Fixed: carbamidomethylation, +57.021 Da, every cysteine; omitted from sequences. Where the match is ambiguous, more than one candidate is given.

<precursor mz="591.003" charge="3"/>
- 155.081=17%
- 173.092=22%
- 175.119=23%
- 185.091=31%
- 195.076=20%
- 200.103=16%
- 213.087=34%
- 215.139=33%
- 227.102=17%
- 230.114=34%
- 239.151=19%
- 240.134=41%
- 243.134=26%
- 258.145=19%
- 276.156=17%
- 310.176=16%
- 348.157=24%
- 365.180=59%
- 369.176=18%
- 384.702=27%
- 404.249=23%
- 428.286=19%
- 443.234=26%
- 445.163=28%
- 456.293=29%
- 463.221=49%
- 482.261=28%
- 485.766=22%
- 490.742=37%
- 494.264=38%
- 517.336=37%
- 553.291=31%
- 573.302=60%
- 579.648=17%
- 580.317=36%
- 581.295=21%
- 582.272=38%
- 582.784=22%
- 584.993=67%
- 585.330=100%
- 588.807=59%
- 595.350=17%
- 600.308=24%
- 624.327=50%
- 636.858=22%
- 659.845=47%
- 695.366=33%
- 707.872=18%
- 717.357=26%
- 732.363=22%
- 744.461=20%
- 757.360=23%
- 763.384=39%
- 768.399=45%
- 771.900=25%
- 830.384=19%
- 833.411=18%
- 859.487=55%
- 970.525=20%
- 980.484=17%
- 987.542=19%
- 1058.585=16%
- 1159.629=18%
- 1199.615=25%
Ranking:
1. QKEIITAQDNIIKEK - 0.99
Elemental formula: C77H135N21O26 | Calculated monoisotopic mass: 1769.9887 Da | Share of listed intensity explained: 34% | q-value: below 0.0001 | Observed mass: 1769.987 Da
Peak annotations:
- 155.081=17% ?
- 173.092=22% ?
- 175.119=23% ?
- 185.091=31% b3-NH3^2+
- 195.076=20% ?
- 200.103=16% ?
- 213.087=34% ?
- 215.139=33% ?
- 227.102=17% ?
- 230.114=34% ?
- 239.151=19% b2-H2O
- 240.134=41% b2-NH3
- 243.134=26% ?
- 258.145=19% y2-H2O
- 276.156=17% y2
- 310.176=16% ?
- 348.157=24% ?
- 365.180=59% ?
- 369.176=18% b3-NH3
- 384.702=27% ?
- 404.249=23% y3
- 428.286=19% ?
- 443.234=26% ?
- 445.163=28% ?
- 456.293=29% ?
- 463.221=49% ?
- 482.261=28% b4-NH3
- 485.766=22% y8-NH3^2+
- 490.742=37% ?
- 494.264=38% ?
- 517.336=37% y4
- 553.291=31% ?
- 573.302=60% ?
- 579.648=17% ?
- 580.317=36% y10^2+
- 581.295=21% ?
- 582.272=38% ?
- 582.784=22% ?
- 584.993=67% parent-H2O^3+
- 585.330=100% parent-NH3^3+
- 588.807=59% ?
- 595.350=17% b5-NH3
- 600.308=24% ?
- 624.327=50% ?
- 636.858=22% y11^2+
- 659.845=47% ?
- 695.366=33% ?
- 707.872=18% ?
- 717.357=26% ?
- 732.363=22% ?
- 744.461=20% y6
- 757.360=23% ?
- 763.384=39% ?
- 768.399=45% ?
- 771.900=25% ?
- 830.384=19% ?
- 833.411=18% ?
- 859.487=55% y7
- 970.525=20% y8-NH3
- 980.484=17% ?
- 987.542=19% y8
- 1058.585=16% y9
- 1159.629=18% y10
- 1199.615=25% ?

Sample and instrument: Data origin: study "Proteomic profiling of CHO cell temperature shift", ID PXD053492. Sample origin: Cricetulus griseus. Experimental condition: strain: CHO-K1 (monoclonal antibody producing); material: cells; medium: SFM-II; treatment: 37 °C (no shift). Enzyme used for proteolysis: trypsin. MS instrument: Orbitrap Eclipse | fragmentation: HCD.